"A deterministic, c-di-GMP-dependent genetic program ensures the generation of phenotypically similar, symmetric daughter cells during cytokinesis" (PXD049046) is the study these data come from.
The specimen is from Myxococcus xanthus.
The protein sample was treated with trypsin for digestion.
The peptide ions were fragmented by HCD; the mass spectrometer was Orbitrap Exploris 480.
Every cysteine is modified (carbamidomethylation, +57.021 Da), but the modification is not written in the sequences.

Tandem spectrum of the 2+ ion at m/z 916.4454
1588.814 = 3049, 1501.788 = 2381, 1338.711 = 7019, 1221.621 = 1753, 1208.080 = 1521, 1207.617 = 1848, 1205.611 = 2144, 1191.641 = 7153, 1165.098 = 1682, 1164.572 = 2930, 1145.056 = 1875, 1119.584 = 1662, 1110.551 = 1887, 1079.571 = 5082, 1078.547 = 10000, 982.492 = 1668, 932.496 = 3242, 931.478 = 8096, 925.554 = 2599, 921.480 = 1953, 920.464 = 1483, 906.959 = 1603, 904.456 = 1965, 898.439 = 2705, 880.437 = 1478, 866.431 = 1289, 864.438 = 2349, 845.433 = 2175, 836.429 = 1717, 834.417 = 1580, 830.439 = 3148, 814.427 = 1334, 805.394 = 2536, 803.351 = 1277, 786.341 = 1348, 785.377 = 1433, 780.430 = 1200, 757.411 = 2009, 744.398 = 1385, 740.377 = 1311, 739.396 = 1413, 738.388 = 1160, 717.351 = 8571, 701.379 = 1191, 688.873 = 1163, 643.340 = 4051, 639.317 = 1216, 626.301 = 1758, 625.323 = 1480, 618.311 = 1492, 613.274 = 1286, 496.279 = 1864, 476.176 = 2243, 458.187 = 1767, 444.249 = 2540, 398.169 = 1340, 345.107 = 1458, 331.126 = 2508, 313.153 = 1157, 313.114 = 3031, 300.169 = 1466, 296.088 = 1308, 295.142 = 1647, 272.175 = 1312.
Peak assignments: 717.35: y6, 830.44: y7 +L, 931.48: y8 +T, 1078.55: y9 +F, 1191.64: y10 +L, 1338.71: y11 +F, 1501.79: y12 +Y, 1588.81: y13 +S, 331.13: b3 +DQS, 313.11: b3-H2O, 476.18: b4-H2O, 398.17: internal SYF
Possible peptides:
1. DQSYFLFTLGQDELR (prob. 0.99)
Matched intensity: 38%
Bonds covered: 8 of 14
Source protein: tRNA-specific 2-thiouridylase MnmA (mnmA, Q1D6N0)
Observed mass: 1830.876 Da
Order not fixed by the main ion series: D1-Q2, G10-R15